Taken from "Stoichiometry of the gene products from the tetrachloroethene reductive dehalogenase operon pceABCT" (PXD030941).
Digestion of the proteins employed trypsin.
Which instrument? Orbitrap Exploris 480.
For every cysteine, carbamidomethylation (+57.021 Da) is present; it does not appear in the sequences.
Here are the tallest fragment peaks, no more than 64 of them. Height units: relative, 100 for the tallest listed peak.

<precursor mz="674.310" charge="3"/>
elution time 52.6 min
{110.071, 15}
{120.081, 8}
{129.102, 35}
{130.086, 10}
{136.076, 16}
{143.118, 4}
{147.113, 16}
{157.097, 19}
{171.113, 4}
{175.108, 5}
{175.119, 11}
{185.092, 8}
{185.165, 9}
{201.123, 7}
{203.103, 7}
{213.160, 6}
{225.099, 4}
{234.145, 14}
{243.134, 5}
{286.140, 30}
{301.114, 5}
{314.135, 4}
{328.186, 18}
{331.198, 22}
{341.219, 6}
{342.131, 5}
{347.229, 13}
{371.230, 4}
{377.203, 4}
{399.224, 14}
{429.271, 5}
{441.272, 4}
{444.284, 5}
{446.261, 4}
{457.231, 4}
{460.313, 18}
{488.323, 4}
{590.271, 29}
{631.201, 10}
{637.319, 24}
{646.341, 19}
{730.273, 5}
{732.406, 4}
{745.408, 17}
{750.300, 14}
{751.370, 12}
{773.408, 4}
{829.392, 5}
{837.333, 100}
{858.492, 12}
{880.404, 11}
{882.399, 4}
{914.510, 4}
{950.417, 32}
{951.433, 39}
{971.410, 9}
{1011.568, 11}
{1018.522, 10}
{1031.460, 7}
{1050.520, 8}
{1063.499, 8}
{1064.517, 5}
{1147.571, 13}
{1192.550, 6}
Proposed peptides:
#1 VLQPEDCEVAENPYTEK - 0.99
Mods: only the fixed ones | Backbone bonds with an ion: 9 of 16 | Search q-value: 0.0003 | Precursor neutral mass: 2019.908 Da | Residues whose order the peaks leave open: V1-L2, P4-E8, P13-Y14, T15-E16
Peak labels:
{110.071, 15} none
{120.081, 8} none
{129.102, 35} y1-18
{130.086, 10} y1-17
{136.076, 16} immonium Y
{143.118, 4} none
{147.113, 16} y1
{157.097, 19} none
{171.113, 4} none
{175.108, 5} none
{175.119, 11} none
{185.092, 8} none
{185.165, 9} a2
{201.123, 7} none
{203.103, 7} none
{213.160, 6} b2
{225.099, 4} none
{234.145, 14} none
{243.134, 5} none
{286.140, 30} none
{301.114, 5} none
{314.135, 4} none
{328.186, 18} none
{331.198, 22} none
{341.219, 6} b3
{342.131, 5} internal PED
{347.229, 13} none
{371.230, 4} none
{377.203, 4} y3
{399.224, 14} none
{429.271, 5} none
{441.272, 4} none
{444.284, 5} none
{446.261, 4} none
{457.231, 4} none
{460.313, 18} none
{488.323, 4} none
{590.271, 29} none
{631.201, 10} internal PEDCE
{637.319, 24} y5
{646.341, 19} none
{730.273, 5} internal PEDCEV
{732.406, 4} none
{745.408, 17} none
{750.300, 14} none
{751.370, 12} y6
{773.408, 4} none
{829.392, 5} none
{837.333, 100} none
{858.492, 12} none
{880.404, 11} y7
{882.399, 4} none
{914.510, 4} none
{950.417, 32} none
{951.433, 39} y8
{971.410, 9} b8
{1011.568, 11} none
{1018.522, 10} none
{1031.460, 7} none
{1050.520, 8} y9
{1063.499, 8} none
{1064.517, 5} none
{1147.571, 13} none
{1192.550, 6} none